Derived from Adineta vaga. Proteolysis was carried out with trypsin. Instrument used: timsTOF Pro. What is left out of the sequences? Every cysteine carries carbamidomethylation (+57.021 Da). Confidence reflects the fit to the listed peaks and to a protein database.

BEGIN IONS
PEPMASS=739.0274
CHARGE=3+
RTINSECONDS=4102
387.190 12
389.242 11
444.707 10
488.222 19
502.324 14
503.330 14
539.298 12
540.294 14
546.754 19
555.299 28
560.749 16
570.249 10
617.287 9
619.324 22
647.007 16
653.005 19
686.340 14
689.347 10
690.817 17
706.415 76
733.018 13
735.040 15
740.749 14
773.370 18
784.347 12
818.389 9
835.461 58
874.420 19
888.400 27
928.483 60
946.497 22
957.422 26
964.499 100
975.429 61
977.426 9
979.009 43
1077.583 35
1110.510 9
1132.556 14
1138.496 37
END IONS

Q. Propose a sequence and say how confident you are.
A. RLGNNMSDSYLEEGFLLEK
Reliability: 0.99
Runners-up: none in contention

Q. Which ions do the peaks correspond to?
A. {"y3": 389.242, "y4": 502.324, "y6": 706.415, "y7": 835.461, "y8": 964.499, "y9": 1077.583, "y9(2+)": 539.298, "b5": 555.299, "b6": 686.340, "b7": 773.370, "b7(2+)": 387.190, "b8": 888.400, "b8(2+)": 444.707, "b9": 975.429, "b9(2+)": 488.222, "b10": 1138.496, "b12(2+)": 690.817, "y8-H2O": 946.497, "b9-H2O": 957.422, "b10-H2O(2+)": 560.749, "b11-H2O(2+)": 617.287, "precursor-H2O(3+)": 733.018}

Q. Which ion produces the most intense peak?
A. m/z 964.499 is due to y8, that is, the last 8 residues (EEGFLLEK), charge 1+.

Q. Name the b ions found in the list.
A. b5, b6, b7, b8, b9, b10 and b12.

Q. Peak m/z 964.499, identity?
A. m/z 964.499: y8, the last 8 residues (EEGFLLEK), charge 1+.

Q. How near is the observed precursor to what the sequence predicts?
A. The deviation from the calculated m/z of 739.0282 is -1.0 ppm.